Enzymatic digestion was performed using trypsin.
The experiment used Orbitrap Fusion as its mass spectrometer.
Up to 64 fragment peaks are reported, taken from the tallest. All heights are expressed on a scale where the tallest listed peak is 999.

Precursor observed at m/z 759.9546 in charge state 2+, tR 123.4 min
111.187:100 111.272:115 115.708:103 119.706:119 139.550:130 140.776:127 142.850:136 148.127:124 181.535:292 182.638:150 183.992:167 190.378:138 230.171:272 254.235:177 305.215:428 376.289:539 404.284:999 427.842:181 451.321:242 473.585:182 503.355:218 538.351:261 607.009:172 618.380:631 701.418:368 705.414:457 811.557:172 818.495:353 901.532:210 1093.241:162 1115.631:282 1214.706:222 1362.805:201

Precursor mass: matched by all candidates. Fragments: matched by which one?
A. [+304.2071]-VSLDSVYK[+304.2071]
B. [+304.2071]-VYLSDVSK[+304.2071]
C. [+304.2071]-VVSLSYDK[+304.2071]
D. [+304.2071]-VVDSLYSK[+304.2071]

[+304.2071]-VVDSLYSK[+304.2071], choice D.

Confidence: 99%
Peaks accounted for: 305.22 (whole tag); 376.29 (a(1)); 404.28 (b(1)); 451.32 (y(1)); 503.36 (b(2)); 538.35 (y(2)); 618.38 (b(3)); 701.42 (y(3)); 705.41 (b(4)); 818.50 (b(5)); 901.53 (y(5)); 1115.63 (y(7))